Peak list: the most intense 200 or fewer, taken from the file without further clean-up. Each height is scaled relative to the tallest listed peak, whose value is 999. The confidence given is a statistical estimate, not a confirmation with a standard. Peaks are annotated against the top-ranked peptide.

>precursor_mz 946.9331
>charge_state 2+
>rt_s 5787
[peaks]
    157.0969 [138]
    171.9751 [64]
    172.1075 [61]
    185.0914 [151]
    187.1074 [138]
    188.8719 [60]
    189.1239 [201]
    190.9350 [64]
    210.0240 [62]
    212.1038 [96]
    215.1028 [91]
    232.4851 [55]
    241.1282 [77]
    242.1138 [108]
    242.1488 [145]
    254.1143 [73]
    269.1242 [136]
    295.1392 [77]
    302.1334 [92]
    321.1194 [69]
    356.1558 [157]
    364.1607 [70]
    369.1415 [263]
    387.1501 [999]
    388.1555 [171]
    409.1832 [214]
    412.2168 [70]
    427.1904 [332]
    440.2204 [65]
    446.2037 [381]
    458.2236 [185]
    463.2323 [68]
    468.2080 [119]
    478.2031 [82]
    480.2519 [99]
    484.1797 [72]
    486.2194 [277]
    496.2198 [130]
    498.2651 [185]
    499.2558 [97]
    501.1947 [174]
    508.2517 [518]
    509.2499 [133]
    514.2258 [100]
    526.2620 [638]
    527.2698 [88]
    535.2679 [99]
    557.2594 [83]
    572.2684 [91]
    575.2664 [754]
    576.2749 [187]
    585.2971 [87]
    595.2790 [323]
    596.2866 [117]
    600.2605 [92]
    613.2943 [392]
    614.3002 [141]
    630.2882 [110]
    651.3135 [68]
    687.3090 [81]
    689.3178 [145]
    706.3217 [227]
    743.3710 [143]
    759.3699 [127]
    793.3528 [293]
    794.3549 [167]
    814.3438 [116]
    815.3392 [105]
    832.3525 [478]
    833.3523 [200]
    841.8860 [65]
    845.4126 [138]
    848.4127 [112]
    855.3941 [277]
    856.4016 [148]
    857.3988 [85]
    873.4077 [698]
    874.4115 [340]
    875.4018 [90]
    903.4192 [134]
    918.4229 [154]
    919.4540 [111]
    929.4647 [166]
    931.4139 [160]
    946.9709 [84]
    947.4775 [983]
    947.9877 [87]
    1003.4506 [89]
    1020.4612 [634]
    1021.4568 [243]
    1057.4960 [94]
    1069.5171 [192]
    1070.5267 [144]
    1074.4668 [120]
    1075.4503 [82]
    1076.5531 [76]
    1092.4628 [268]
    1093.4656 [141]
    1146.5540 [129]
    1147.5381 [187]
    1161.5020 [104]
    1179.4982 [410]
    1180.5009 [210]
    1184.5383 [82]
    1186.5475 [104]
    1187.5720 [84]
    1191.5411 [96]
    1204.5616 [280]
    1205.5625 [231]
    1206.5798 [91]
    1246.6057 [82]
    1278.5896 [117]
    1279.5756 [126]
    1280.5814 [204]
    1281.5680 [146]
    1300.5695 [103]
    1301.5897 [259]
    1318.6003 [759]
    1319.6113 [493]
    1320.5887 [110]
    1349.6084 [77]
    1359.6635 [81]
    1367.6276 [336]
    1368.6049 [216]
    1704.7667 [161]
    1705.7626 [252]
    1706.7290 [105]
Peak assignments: y2 at 189.1239, y6 at 575.2664, y7 at 689.3178, y10 at 1020.4612, y12 at 1280.5814, y13 at 1367.6276, b3 at 212.1038, b4 at 269.1242, b5 at 356.1558, b6 at 427.1904, b7 at 526.2620, b8 at 613.2943, b10 at 873.4077, b12 at 1057.4960, b13 at 1204.5616, b14 at 1318.6003, b18 at 1704.7667, y6-H2O at 557.2594, y10-NH3 at 1003.4506, y13-H2O at 1349.6084, b6-H2O at 409.1832, b7-H2O at 508.2517, b8-H2O at 595.2790, b10-H2O at 855.3941, b13-H2O at 1186.5475, b14-NH3 at 1301.5897, a4 at 241.1282, a7 at 498.2651, a8 at 585.2971, a10 at 845.4126, int SP-CO at 157.0969, int SP at 185.0914, int VS at 187.1074, int DV at 215.1028, int PGS at 242.1138, int SDV at 302.1334, int PSSD at 387.1501, int PGSAV at 412.2168, int PSFN at 446.2037, int PSSDV at 486.2194, int PSFNPS at 630.2882, int PYPSFN at 706.3217, int PSSD 13C at 388.1555, b7 13C at 527.2698, y6 13C at 576.2749, b8-H2O 13C at 596.2866, b8 13C at 614.3002, b10-H2O 13C at 856.4016, b10-H2O 13C2 at 857.3988, b10 13C at 874.4115, y10 13C at 1021.4568, b13 13C at 1205.5625, b14 13C at 1319.6113, b18 13C at 1705.7626
Possible identities:
#1 GGPGSAVSPYPSFNPSSDVA 0.99
Modifications: none; Formula: C83H121N21O30; Precursor error: -3.8 ppm; Share of listed intensity explained: 58%; Cleavages seen: 11 of 19; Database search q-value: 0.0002; Order taken from the database: G1-P3, P9-Y10, P11-S12, P15-D18, V19-A20

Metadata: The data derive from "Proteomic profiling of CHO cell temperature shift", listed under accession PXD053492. Biological source: Cricetulus griseus. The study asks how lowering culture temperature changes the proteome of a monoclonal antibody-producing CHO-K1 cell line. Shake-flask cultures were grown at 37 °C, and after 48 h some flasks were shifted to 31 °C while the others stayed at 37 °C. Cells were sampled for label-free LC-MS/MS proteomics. Sample conditions: strain: CHO-K1 (monoclonal antibody producing); material: cells; medium: SFM-II; treatment: 37 °C (no shift). Cleavage enzyme: trypsin. These are HCD spectra acquired on Orbitrap Eclipse.